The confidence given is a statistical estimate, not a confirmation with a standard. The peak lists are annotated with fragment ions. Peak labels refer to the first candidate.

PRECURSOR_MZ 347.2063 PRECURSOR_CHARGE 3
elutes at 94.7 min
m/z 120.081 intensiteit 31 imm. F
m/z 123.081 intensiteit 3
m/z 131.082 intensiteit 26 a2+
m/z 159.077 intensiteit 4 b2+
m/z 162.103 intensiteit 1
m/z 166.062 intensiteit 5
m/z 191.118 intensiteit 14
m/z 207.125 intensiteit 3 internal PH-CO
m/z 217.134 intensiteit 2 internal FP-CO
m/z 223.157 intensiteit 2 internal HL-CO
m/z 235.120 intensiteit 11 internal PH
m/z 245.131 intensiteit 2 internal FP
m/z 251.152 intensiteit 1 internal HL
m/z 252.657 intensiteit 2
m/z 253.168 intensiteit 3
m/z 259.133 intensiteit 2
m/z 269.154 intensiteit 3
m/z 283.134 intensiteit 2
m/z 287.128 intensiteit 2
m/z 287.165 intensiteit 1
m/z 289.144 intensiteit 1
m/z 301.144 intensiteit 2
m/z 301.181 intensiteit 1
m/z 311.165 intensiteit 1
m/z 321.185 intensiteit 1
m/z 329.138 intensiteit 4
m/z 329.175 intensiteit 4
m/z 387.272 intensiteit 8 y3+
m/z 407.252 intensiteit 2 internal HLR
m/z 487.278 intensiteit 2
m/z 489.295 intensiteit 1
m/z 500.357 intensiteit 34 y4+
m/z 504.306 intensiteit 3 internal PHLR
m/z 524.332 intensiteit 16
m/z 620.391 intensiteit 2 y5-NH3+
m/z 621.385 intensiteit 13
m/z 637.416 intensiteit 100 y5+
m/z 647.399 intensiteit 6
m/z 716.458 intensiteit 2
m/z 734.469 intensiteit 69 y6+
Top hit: SAFPHLRVL [0.99]
Modified residues: none
Elemental formula: C49H78N14O11
Theoretical neutral mass: 1038.5974 Da
Mass error: -0.4 ppm
Explained intensity: 76%
Bond coverage: 5 of 8
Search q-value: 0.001
Organism: Homo sapiens

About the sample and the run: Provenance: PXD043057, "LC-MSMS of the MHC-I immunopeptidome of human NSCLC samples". The sample was prepared from Homo sapiens. Conditions of this sample: material: lung tumor tissue; clinical group: non-small cell lung carcinoma; extract: MHC class I immunoprecipitation (W6/32), eluted peptides. Sample preparation did not include digestion with a protease. Instrument of acquisition: orbitrap.